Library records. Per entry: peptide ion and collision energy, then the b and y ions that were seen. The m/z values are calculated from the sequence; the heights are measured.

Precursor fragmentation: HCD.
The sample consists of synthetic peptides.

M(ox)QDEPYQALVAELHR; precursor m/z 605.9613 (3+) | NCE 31
625.3416=100.0% (y5)
724.4100=88.8% (y6)
908.5312=41.0% (y8)
837.4941=37.7% (y7)
520.1708=27.0% (b4)
617.2236=26.3% (b5)
554.3045=25.8% (y4)
979.3826=23.7% (b8)
425.2619=18.5% (y3)
780.2869=18.1% (b6)
648.8566=17.5% (y11++)
175.1190=15.5% (y1)
276.1013=12.7% (b2)
362.7086=10.0% (y6++)
1036.5898=9.9% (y9)
391.1282=9.8% (b3)
312.1779=8.7% (y2)
313.1745=8.5% (y5++)
908.3455=6.4% (b7)
1092.4667=4.2% (b9)
454.7693=3.2% (y8++)
770.8914=2.7% (y13++)
1199.6531=2.2% (y10)
419.2507=2.1% (y7++)
518.7985=2.1% (y9++)
1296.7059=1.6% (y11)
713.3779=1.4% (y12++)
213.1346=1.2% (y3++)
600.3302=1.1% (y10++)

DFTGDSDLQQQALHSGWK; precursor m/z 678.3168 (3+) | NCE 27
885.9239=100.0% (y16++)
835.4001=61.6% (y15++)
263.1026=32.6% (b2)
749.3759=22.1% (y13++)
806.8893=15.3% (y14++)
614.3045=11.9% (y5)
1054.5428=11.9% (y9)
798.4257=11.5% (y7)
648.3464=10.8% (y11++)
364.1503=9.2% (b3)
727.3886=9.1% (y6)
926.4843=8.6% (y8)
477.2456=8.2% (y4)
1182.6014=6.0% (y10)
390.2136=5.4% (y3)
705.8599=4.4% (y12++)
591.8044=4.1% (y10++)
147.1128=4.0% (y1)
1295.6855=1.6% (y11)
527.7751=1.4% (y9++)

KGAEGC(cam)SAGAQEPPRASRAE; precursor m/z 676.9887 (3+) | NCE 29
442.2408=100.0% (y8++)
950.9319=91.2% (y19++)
822.3813=68.1% (y16++)
713.8553=31.7% (y14++)
886.9026=24.6% (y17++)
634.8207=24.3% (y12++)
793.8706=19.7% (y15++)
670.3393=19.3% (y13++)
1146.4844=17.1% (b12)
922.4212=16.0% (y18++)
386.2034=10.4% (b4)
257.1608=6.1% (b3)
603.2555=6.0% (b6)
761.3246=5.8% (b8)
186.1237=5.1% (b2)
883.4744=5.0% (y8)
606.3100=4.2% (y11++)
889.3832=4.2% (b10)
445.1953=3.5% (b10++)
443.2249=3.5% (b5)
818.3461=3.4% (b9)
148.0604=3.1% (y1)
690.2875=2.9% (b7)
570.7914=2.9% (y10++)
573.7458=2.7% (b12++)
509.2245=2.4% (b11++)
506.7621=2.2% (y9++)
533.2678=2.0% (y5)
409.6767=1.6% (b9++)
1017.4418=1.6% (b11)

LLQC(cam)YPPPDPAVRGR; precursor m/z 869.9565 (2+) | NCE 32
655.3998=100.0% (y6)
1061.5851=14.3% (y10)
531.2961=13.0% (y10++)
1084.5132=9.4% (b9)
678.3279=8.3% (b5)
515.2646=6.0% (b4)
355.2340=5.2% (b3)
964.5323=4.4% (y9)
175.1190=4.3% (y1)
775.3807=3.4% (b6)
612.8278=2.8% (y11++)
756.8724=2.6% (y13++)
482.7698=1.7% (y9++)
232.1404=1.6% (y2)
227.1754=1.5% (b2)
692.8431=1.4% (y12++)
813.4145=1.0% (y14++)

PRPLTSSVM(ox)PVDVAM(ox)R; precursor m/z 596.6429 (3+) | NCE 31
803.4080=100.0% (y7)
739.4097=84.4% (b7)
838.4781=47.0% (b8)
493.2604=35.0% (b9++)
607.2868=34.7% (y5)
402.2076=32.7% (y7++)
985.5135=25.0% (b9)
475.7253=20.0% (y8++)
370.2085=15.4% (b7++)
419.7427=14.6% (b8++)
492.2599=11.7% (y4)
175.1190=11.1% (y1)
706.3552=10.9% (y6)
254.1611=9.7% (b2)
950.4434=9.5% (y8)
393.1915=8.3% (y3)
652.3777=6.2% (b6)
565.3456=3.1% (b5)
464.2980=2.8% (b4)
648.8345=2.6% (b12++)
326.6925=2.4% (b6++)
283.1765=2.1% (b5++)
525.2595=1.8% (y9++)

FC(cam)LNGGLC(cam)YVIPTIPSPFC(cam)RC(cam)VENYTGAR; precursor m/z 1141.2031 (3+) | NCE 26
1063.0013=100.0% (y18++)
907.4091=41.4% (y15++)
1119.5433=26.4% (y19++)
1169.0775=20.7% (y20++)
1330.6245=19.3% (y22++)
308.1064=14.2% (b2)
1250.6093=13.2% (y21++)
1501.2095=9.0% (y26++)
1297.6068=8.6% (b11)
1444.1880=7.5% (y25++)
1415.6774=6.5% (y24++)
1184.5227=5.5% (b10)
1387.1666=4.8% (y23++)
535.2333=4.4% (b4)
535.2402=4.4% (y9++)
421.1904=4.2% (b3)
762.3604=4.0% (b7)
963.9511=3.8% (y16++)
1085.4543=3.3% (b9)
815.3666=2.7% (y13++)
175.1190=2.7% (y1)

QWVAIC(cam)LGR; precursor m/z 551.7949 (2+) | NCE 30
689.3763=100.0% (y6)
788.4447=84.3% (y7)
505.2551=63.7% (y4)
618.3392=49.2% (y5)
315.1452=13.7% (b2)
345.2245=9.1% (y3)
232.1404=7.7% (y2)
414.2136=7.0% (b3)
175.1190=5.1% (y1)
309.6732=4.6% (y5++)
974.5240=4.6% (y8)
394.7260=3.6% (y7++)
485.2507=2.1% (b4)
253.1312=0.5% (y4++)

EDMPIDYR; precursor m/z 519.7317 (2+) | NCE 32
663.3461=100.0% (y5)
338.1823=66.8% (y2)
332.1767=54.2% (y5++)
245.0768=36.5% (b2)
453.2092=24.2% (y3)
566.2933=15.8% (y4)
794.3865=12.8% (y6)
175.1190=5.4% (y1)
909.4135=3.5% (y7)
397.6969=3.2% (y6++)
376.1173=0.9% (b3)

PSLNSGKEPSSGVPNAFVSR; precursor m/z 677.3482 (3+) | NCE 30
790.4206=100.0% (y7)
395.7140=64.6% (y7++)
620.8120=15.6% (b13++)
185.0921=14.8% (b2)
693.3679=12.8% (y6)
571.2778=12.0% (b12++)
1240.6168=11.8% (b13)
579.3250=10.3% (y5)
1217.6273=8.2% (y12)
966.9923=7.7% (y19++)
813.4101=7.2% (b8)
508.2878=7.1% (y4)
923.4763=6.6% (y18++)
866.9343=6.0% (y17++)
609.3173=5.7% (y12++)
1141.5483=5.6% (b12)
412.2191=5.5% (b4)
361.2194=4.9% (y3)
946.5105=4.6% (y9)
499.2511=4.0% (b5)
298.1761=3.8% (b3)
684.3675=3.6% (b7)
1033.5425=3.4% (y10)
175.1190=3.3% (y1)
809.9128=3.1% (y16++)
262.1510=3.0% (y2)
455.7351=2.5% (b9++)
766.3968=2.5% (y15++)
1120.5746=2.1% (y11)
542.7671=2.1% (b11++)
928.4629=1.6% (b19++)
669.3384=1.6% (b14++)
997.4949=1.5% (b10)
407.2087=1.5% (b8++)
1346.6699=1.4% (y13)
889.4890=1.4% (y8)
737.8860=1.2% (y14++)
910.4629=1.1% (b9)
1084.5270=1.0% (b11)
445.2481=1.0% (y8++)
726.3599=0.9% (b15++)
761.8784=0.9% (b16++)